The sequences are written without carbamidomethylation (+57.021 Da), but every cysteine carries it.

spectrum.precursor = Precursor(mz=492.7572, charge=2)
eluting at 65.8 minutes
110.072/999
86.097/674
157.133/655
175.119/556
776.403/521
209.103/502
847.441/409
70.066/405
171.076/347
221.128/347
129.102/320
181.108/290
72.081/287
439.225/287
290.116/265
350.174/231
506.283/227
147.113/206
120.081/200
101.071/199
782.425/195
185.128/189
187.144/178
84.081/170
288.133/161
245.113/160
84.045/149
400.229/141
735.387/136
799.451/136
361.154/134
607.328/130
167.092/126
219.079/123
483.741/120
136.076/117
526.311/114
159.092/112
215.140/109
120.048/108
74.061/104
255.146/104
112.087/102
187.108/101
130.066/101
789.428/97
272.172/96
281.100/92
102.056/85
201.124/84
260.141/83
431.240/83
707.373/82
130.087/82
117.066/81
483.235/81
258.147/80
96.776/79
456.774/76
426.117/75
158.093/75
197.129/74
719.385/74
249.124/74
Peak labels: y1 +R (175.119); y2 +P (272.172); y6 (719.385); y7 +G (776.403); y8 +A (847.441); b2 +HA (209.103); y1-NH3 (158.093); y2-NH3 (255.146); a2 (181.108); P immonium (70.066); L/I immonium (86.097); H immonium (110.072); R-NH3 immonium (112.087); Y immonium (136.076)
Assignment: HAGGINYPR (high, 98%)
Modifications: none; Calculated monoisotopic mass: 983.4937 Da; Precursor error: +6.2 ppm; Explained intensity: 38%; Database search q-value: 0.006; Residues whose order the peaks leave open: G4-Y7

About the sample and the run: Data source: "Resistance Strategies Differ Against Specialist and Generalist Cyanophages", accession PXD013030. The study examines how naturally resistant marine Synechococcus cyanobacteria resist infection by specialist and generalist cyanophages, and whether resistance acts outside the cell (blocking entry) or inside it (arrest during infection). Proteomics was run on cyanobacterial cultures infected with cyanophages, plus an uninfected culture. For digestion, trypsin was used. Spectra were acquired by HCD fragmentation; the instrument was Q Exactive.